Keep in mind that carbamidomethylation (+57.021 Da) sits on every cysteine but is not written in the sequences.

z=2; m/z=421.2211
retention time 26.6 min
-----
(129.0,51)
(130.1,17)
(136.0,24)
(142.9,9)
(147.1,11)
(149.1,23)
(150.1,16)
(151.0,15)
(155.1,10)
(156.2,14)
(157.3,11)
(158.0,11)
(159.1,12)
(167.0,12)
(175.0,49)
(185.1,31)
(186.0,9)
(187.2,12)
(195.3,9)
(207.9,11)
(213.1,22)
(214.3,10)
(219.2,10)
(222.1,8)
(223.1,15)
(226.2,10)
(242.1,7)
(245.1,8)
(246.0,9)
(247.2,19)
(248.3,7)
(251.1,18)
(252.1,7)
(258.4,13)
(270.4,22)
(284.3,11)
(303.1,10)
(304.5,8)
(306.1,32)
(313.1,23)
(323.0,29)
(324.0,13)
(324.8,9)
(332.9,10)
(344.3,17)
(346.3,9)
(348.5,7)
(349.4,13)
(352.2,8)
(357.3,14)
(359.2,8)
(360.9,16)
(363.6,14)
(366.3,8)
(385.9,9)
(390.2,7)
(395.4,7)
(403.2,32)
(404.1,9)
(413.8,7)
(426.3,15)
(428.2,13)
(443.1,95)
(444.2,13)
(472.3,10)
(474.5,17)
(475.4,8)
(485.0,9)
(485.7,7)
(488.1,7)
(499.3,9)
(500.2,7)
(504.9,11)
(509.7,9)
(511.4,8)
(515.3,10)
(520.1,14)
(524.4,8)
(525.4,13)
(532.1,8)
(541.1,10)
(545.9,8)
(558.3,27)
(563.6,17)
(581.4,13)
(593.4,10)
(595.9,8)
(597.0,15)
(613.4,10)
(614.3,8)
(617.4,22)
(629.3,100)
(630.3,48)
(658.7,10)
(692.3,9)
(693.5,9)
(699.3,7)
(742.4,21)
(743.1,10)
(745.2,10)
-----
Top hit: VIADHMR
How sure: 99%
Chemical formula: C35H60N12O10S; Explained intensity: 29%; Residues whose order the peaks leave open: none
Assignments: 175.0 y1 | 306.1 y2 | 443.1 y3 | 558.3 y4 | 629.3 y5 | 742.4 y6 | 213.1 b2 | 284.3 b3 | 185.1 a2 | 444.2 y3 13C | 630.3 y5 13C

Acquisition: The specimen is from Arabidopsis thaliana. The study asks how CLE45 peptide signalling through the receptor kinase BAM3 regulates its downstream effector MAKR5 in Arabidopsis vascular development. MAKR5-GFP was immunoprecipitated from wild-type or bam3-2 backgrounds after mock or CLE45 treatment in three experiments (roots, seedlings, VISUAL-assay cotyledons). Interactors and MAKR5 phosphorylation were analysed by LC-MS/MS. Sample conditions: treatment: CLE45 peptide; material: roots; dose: 20 nM; time: 3 h treatment; extract: anti-GFP immunoprecipitate, gel lane 15-250 kDa. The sample was digested using trypsin. Mass spectrometer: Orbitrap Fusion. Expect fragment mass errors of up to 0.5 m/z.